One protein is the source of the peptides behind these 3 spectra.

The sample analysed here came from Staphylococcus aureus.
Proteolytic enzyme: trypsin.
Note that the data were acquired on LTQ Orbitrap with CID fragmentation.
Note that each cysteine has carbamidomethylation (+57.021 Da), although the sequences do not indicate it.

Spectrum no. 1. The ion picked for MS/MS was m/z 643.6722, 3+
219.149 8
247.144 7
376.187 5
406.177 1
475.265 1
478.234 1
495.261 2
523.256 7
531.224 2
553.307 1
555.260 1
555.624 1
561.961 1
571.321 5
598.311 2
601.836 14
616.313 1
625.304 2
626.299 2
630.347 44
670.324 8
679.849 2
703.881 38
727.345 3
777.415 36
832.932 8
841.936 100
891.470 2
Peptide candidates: {"FVEFFGPGVQHLPLADR": "almost certain"}
Explained peaks: 571.321: y5; 475.265: y8(2+); 553.307: y10(2+); 601.836: y11(2+); 630.347: y12(2+); 703.881: y13(2+); 777.415: y14(2+); 841.936: y15(2+); 891.470: y16(2+); 247.144: b2; 376.187: b3; 523.256: b4; 670.324: b5; 727.345: b6; 679.849: b12(2+); 832.932: y15-H2O(2+); 219.149: a2; 495.261: a4

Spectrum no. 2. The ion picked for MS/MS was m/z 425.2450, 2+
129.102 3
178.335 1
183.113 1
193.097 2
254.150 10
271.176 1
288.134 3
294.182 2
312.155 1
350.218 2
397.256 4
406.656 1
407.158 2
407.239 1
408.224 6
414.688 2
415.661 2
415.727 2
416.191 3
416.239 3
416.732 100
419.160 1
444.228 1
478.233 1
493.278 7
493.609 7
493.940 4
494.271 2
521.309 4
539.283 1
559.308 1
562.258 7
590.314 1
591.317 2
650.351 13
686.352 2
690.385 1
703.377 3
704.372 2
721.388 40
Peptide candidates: {"KAEINFK": "almost certain"}
Explained peaks: 294.182: y2; 408.224: y3; 521.309: y4; 650.351: y5; 721.388: y6; 703.377: b6; 129.102: y1-H2O; 183.113: b2-NH3; 312.155: b3-NH3; 539.283: b5-NH3; 686.352: b6-NH3; 416.239: precursor-H2O(2+); 416.732: precursor-NH3(2+)

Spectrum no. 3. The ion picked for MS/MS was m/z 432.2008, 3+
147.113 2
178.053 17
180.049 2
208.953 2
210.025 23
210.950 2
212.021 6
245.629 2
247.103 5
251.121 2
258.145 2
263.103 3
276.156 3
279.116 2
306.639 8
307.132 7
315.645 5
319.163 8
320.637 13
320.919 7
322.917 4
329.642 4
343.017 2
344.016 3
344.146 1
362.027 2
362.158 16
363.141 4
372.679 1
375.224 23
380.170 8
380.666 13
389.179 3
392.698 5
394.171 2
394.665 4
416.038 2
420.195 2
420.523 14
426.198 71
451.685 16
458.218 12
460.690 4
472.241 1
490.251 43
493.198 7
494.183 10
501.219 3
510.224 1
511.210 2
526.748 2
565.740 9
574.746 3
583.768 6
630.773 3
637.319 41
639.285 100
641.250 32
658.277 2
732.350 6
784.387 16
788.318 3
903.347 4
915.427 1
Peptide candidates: {"QNHMFFDVEK": "almost certain"}
Explained peaks: 147.113: y1; 276.156: y2; 375.224: y3; 490.251: y4; 245.629: y4(2+); 637.319: y5; 319.163: y5(2+); 784.387: y6; 392.698: y6(2+); 915.427: y7; 458.218: y7(2+); 526.748: y8(2+); 583.768: y9(2+); 380.170: b3; 511.210: b4; 658.277: b5; 329.642: b5(2+); 460.690: b7(2+); 510.224: b8(2+); 574.746: b9(2+); 258.145: y2-H2O; 472.241: y4-H2O; 362.158: b3-H2O; 363.141: b3-NH3; 493.198: b4-H2O; 494.183: b4-NH3; 247.103: b4-H2O(2+); 641.250: b5-NH3; 320.637: b5-H2O(2+); 788.318: b6-NH3; 394.171: b6-H2O(2+); 394.665: b6-NH3(2+); 903.347: b7-NH3; 451.685: b7-H2O(2+); 501.219: b8-H2O(2+); 565.740: b9-H2O(2+); 426.198: precursor-H2O(3+); 251.121: internal MF-CO; 263.103: internal FD; 279.116: internal MF; 344.146: internal DVE

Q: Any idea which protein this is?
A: Aconitate hydratase A (acnA, P63433).

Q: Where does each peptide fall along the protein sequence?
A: FVEFFGPGVQHLPLADR (284-300), QNHMFFDVEK (346-355), KAEINFK (417-423).

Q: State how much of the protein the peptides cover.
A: Sequence coverage is 4% (34 of 901 residues).